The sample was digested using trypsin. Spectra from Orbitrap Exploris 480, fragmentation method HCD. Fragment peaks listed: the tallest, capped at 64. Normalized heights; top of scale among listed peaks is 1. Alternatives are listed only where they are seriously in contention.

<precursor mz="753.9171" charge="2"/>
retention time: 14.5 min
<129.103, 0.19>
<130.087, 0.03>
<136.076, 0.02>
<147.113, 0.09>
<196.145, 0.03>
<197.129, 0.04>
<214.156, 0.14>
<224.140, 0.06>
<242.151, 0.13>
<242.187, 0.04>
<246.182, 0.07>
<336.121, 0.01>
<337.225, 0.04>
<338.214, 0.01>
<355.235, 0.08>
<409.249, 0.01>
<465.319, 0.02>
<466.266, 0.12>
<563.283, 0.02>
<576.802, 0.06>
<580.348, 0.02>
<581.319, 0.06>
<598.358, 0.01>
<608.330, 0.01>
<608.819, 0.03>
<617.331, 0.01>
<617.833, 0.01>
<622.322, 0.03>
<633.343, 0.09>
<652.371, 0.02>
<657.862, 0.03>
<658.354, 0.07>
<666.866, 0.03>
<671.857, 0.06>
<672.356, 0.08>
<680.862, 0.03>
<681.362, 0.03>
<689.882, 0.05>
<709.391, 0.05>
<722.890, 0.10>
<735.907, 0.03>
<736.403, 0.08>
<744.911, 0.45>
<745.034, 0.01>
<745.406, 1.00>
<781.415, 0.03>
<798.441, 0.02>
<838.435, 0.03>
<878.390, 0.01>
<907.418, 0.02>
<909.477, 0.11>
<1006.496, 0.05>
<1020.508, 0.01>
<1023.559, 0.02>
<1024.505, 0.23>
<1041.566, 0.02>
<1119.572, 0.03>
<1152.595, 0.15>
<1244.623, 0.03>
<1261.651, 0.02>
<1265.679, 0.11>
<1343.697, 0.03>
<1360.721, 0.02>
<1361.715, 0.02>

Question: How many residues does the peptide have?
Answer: Length: 13 residues.

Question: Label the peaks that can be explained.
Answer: 147.11 [y1 +K], 246.18 [y2 +V], 409.25 [y3 +Y], 466.27 [y4 +G], 709.39 [y6 +KD], 838.44 [y7 +E], 909.48 [y8 +A], 1024.51 [y9 +D], 1152.60 [y10 +K], 576.80 [y10²⁺], 1265.68 [y11 +L], 633.34 [y11²⁺], 689.88 [y12²⁺ +L], 242.15 [b2 +QL], 355.24 [b3 +L], 598.36 [b5 +KD], 798.44 [b7 +AE], 1041.57 [b9 +KD], 1261.65 [b11 +GY], 1360.72 [b12 +V], 680.86 [b12²⁺], 129.10 [y1-H2O], 130.09 [y1-NH3], 563.28 [y5-H2O], 1006.50 [y9-H2O], 224.14 [b2-H2O], 337.23 [b3-H2O], 465.32 [b4-H2O], 580.35 [b5-H2O], 652.37 [b6-NH3], 781.42 [b7-NH3], 1023.56 [b9-H2O], 1244.62 [b11-NH3], 622.32 [b11-H2O²⁺], 1343.70 [b12-NH3], 671.86 [b12-H2O²⁺], 672.36 [b12-NH3²⁺], 214.16 [a2], 744.91 [parent-H2O²⁺], 745.41 [parent-NH3²⁺], 242.19 [int. LK], 336.12 [int. DGY], 136.08 [immonium Y], 681.36 [b12²⁺ iso1], 1361.72 [b12 iso1]

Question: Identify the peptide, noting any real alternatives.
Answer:
- QLLKDAEKDGYVK | 99%

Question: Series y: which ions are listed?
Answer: y1, y2, y3, y4, y6, y7, y8, y9, y10, y11 and y12.

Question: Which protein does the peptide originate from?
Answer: F420-dependent formate dehydrogenase 1 subunit beta (fdhB1, Q6LXQ2, Methanococcus maripaludis), residues 226 to 238.

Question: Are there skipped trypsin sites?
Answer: The peptide has 2, after K4 and K8.

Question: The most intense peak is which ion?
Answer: Peak at m/z 745.406, assigned parent-NH3²⁺: the whole peptide after loss of ammonia.